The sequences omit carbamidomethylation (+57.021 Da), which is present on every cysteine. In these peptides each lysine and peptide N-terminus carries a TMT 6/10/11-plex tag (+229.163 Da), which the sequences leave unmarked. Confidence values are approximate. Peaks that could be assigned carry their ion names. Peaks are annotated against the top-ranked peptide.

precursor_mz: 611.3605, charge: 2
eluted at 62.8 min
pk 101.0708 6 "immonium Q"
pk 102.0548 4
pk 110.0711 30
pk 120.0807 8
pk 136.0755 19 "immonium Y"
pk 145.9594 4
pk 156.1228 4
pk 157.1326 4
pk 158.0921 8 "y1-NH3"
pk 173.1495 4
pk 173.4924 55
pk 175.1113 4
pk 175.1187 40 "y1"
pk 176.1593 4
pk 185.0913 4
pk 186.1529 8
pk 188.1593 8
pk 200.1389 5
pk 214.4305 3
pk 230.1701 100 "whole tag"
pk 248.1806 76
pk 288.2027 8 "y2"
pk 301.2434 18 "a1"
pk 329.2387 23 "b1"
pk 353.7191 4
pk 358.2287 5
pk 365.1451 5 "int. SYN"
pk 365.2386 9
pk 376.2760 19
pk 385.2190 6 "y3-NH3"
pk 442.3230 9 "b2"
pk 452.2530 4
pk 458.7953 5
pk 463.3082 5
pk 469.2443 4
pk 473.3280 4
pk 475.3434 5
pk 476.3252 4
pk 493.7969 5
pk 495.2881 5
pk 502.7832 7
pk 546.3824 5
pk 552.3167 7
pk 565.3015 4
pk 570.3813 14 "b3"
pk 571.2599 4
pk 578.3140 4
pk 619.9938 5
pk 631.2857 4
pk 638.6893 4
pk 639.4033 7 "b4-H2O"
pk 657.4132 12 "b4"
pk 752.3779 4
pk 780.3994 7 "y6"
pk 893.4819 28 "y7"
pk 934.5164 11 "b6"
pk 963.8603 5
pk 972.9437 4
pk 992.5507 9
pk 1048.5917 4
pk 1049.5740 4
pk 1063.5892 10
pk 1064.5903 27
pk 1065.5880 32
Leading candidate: VIQSYNIR
Conf.: 99%
Modified residues: only the fixed ones; Molecular formula: C52[13C]4H93N14[15N]O15; Precursor mass error: -1.3 ppm; Matched intensity: 42%; Bonds covered: 6 of 7; Source protein: Actinin alpha 2 (ACTN2, A0A8D1QD64); Protein positions: 585-592; Taxon: Sus scrofa

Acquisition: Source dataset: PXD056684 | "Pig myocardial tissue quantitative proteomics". Organism(s): Sus scrofa domesticus. Recorded for this sample: strain: Large White; material: myocardial tissue. Enzymatic digestion was performed using trypsin. Peptides were fragmented with HCD and the spectra were recorded on Orbitrap Fusion.